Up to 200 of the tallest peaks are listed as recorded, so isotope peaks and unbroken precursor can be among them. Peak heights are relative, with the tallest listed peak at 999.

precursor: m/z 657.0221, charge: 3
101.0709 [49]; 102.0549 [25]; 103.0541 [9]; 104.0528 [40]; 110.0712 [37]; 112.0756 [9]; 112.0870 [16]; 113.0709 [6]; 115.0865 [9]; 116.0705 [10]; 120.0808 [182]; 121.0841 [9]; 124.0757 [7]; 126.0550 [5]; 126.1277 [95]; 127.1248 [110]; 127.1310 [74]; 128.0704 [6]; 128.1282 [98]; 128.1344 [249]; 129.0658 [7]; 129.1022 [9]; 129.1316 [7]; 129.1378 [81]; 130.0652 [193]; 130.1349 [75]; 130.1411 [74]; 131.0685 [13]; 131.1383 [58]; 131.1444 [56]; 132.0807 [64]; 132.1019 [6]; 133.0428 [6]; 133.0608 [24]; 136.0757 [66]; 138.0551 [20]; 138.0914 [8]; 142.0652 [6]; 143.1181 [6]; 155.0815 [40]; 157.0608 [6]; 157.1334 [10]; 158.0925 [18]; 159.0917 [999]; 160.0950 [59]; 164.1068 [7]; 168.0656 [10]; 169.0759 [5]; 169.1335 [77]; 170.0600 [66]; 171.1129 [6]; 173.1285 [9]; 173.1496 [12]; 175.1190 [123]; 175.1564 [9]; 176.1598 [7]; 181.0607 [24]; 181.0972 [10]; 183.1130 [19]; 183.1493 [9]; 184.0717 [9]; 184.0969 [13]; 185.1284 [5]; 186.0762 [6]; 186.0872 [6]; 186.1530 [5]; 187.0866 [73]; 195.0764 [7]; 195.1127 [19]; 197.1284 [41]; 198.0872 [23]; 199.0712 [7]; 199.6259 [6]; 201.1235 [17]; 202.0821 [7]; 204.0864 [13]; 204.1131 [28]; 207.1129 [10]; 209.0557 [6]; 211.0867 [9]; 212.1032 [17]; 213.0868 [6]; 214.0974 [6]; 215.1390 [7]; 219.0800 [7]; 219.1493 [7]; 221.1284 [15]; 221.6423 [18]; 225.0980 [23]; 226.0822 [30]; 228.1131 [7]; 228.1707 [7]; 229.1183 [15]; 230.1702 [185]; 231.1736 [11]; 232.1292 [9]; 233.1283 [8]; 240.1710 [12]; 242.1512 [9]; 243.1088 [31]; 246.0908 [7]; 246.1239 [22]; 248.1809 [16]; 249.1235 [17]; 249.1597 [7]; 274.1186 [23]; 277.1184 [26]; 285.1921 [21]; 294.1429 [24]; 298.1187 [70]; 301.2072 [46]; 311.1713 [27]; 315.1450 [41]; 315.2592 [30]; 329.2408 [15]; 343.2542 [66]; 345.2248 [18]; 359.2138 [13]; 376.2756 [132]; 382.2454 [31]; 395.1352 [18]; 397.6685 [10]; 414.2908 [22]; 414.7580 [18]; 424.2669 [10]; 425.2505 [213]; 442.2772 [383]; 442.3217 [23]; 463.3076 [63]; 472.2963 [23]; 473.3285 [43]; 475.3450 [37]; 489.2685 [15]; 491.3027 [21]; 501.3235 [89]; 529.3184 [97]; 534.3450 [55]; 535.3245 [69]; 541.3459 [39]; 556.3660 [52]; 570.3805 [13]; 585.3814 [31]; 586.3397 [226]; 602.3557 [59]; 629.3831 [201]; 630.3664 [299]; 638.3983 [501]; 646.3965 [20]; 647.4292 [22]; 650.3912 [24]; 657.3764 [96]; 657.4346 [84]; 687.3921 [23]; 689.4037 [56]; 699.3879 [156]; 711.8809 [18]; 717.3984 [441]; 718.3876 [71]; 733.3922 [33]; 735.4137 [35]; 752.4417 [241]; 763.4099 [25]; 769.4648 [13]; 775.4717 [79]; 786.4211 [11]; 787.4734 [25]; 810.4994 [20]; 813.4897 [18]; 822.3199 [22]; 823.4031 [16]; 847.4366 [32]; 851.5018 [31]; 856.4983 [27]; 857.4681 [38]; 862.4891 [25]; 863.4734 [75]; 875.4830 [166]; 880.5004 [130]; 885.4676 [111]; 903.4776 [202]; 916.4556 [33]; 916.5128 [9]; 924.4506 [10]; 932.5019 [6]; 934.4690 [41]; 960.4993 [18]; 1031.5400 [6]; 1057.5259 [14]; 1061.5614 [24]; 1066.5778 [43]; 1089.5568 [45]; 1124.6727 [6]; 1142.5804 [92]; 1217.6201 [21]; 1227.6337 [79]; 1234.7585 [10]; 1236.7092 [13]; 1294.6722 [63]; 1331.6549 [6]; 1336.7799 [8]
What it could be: {"[+229.1629]-ASLESWWQNPVPGLR": "99%"}
Mods: a TMT 6/10/11-plex tag on the N-terminus | Formula: C88[13C]4H138N23[15N]O24 | Monoisotopic mass: 1968.0420 Da | Explained intensity: 61% | Bond coverage: 12 of 14 | Protein: 2'-5'-oligoadenylate synthase 3 (OAS3, Q9Y6K5) | Residues: 103-117 | Taxon: Homo sapiens | Precursor neutral mass: 1968.044 Da | Residues the ladder does not order: S2-L3, G13-L14
Ion assignments:
- immonium W, 159.0917
- y6, 638.3983
- b5, 717.3984
- y4, 442.2772
- b4, 630.3664
- tag reporter, 128.1344
- y7, 752.4417
- y4-NH3, 425.2505
- b6, 903.4776
- intact tag, 230.1702
- a6, 875.4830
- b5-H2O, 699.3879
- y8, 880.5004
- y1, 175.1190
- b6-H2O, 885.4676
- tag reporter, 127.1248
- tag reporter, 128.1282
- tag reporter, 126.1277
- b3, 501.3235
- tag reporter, 129.1378
- internal-PV-CO, 169.1335
- tag reporter, 130.1349
- y8-NH3, 863.4734
- tag reporter, 127.1310
- tag reporter, 130.1411
- immonium W isotope, 160.0950
- tag reporter, 131.1383
- tag reporter, 131.1444
- a5, 689.4037
- immonium Q, 101.0709
- b1, 301.2072
- b7, 1089.5568
- a3, 473.3285
- y9, 1066.5778
- internal-WQ, 315.1450
- internal-PV, 197.1284
- internal-PG, 155.0815
- y5, 541.3459
- y7-NH3, 735.4137
- internal-QN, 243.1088
- internal-NPV, 311.1713
- immonium E, 102.0549
- a7, 1061.5614
- internal-SW, 274.1186
- internal-SW-CO, 246.1239
- b8, 1217.6201
- internal-SL-H2O, 183.1130
- y3, 345.2248
- y1-NH3, 158.0925
- y4 2+, 221.6423
- internal-NP, 212.1032
- internal-SL, 201.1235
- immonium R-NH3, 112.0870
- intact tag isotope, 231.1736
- y4-H2O, 424.2669
- internal-SL-CO, 173.1285
- tag reporter, 129.1316
- b9, 1331.6549
- internal-GL, 171.1129
- internal-GL-CO, 143.1181

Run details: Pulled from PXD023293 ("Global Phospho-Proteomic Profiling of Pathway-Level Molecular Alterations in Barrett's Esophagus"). The sample originates from Homo sapiens. The peptides result from digestion with trypsin. Mass spectrometer: Q Exactive HF-X. Fragment m/z values are singly charged equivalents where a charge could be assigned, and as recorded otherwise.